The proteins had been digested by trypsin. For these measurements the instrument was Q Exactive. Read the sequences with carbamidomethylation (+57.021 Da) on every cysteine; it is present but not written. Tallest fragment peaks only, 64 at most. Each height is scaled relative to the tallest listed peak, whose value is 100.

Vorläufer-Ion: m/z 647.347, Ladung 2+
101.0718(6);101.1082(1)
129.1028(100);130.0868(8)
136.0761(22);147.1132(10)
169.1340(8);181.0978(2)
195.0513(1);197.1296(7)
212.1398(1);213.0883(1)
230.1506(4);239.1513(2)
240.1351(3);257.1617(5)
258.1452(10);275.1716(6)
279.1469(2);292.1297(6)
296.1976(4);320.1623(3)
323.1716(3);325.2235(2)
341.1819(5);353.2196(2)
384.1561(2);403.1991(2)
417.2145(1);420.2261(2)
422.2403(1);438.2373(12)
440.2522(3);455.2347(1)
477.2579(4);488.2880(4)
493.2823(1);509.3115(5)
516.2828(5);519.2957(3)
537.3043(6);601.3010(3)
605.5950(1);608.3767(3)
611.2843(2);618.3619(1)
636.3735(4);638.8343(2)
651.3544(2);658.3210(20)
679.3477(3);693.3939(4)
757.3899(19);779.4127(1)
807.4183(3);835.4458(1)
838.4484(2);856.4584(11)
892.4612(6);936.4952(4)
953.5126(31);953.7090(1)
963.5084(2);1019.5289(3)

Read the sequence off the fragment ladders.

A precursor at m/z 647.347 with charge 2+ means a neutral mass of 1292.679 Da.

y ions, from the C-terminus, starting at water plus a proton (19.018):
y1 147.1132: +128.0954 = K
y2 275.1716: +128.0584 = Q
y4 601.3010: +326.1294 = a mass that would fit Y + Y
y5 658.3210: +57.0200 = G
y6 757.3899: +99.0689 = V
y8 953.5126: +196.1227 = possibly P + V (order not shown)
From the final y ion to the full peptide (MH+): 340.17 = a gap of unknown composition

The b-ion series, read from the N-terminus, with a start of 1.007 (one proton):
b2 213.0883: +212.0810 = possibly D + P (order not shown)
b3 341.1819: +128.0936 = K
b4 438.2373: +97.0554 = P
b5 537.3043: +99.0670 = V
b6 636.3735: +99.0692 = V
b7 693.3939: +57.0204 = G
b8 856.4584: +163.0645 = Y
b9 1019.5289: +163.0705 = Y
From the final b ion to the whole peptide (MH+ minus water): 256.15 = possibly K + Q (order not shown)

These singly charged ions give only part of the sequence: (212.0810 Da)KPVVGYYQK.

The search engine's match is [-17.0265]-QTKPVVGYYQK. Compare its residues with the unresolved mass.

[-17.0265]-QT accounts for the 212.0810 gap (calc. 212.080).
Calculated mass 1292.676 Da; observed 1292.679 Da.

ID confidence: firm, 99%
Fragment assignments: imm Q at 101.0718, imm K at 101.1082, y1-18 at 129.1028, y1-17 at 130.0868, imm Y at 136.0761, y1 at 147.1132, int(PV-28) at 169.1340, int(PV) at 197.1296, int(TK-18) at 212.1398, b2 at 213.0883, int(TK) at 230.1506, y2-18 at 257.1617, y2-17 at 258.1452, y2 at 275.1716, int(YQ) at 292.1297, int(PVV) at 296.1976, int(VGY) at 320.1623, b3-18 at 323.1716, int(KPV) at 325.2235, b3 at 341.1819, int(PVVG) at 353.2196, int(GYY) at 384.1561, b4-18 at 420.2261, b4 at 438.2373, y8^2 at 477.2579, a5 at 509.3115, int(PVVGY) at 516.2828, b5-18 at 519.2957, b5 at 537.3043, y4 at 601.3010, a6 at 608.3767, b6-18 at 618.3619, b6 at 636.3735, prec-17^2 at 638.8343, y5 at 658.3210, int(PVVGYY) at 679.3477, b7 at 693.3939, y6 at 757.3899, b8-18 at 838.4484, b8 at 856.4584, y8 at 953.5126, b9 at 1019.5289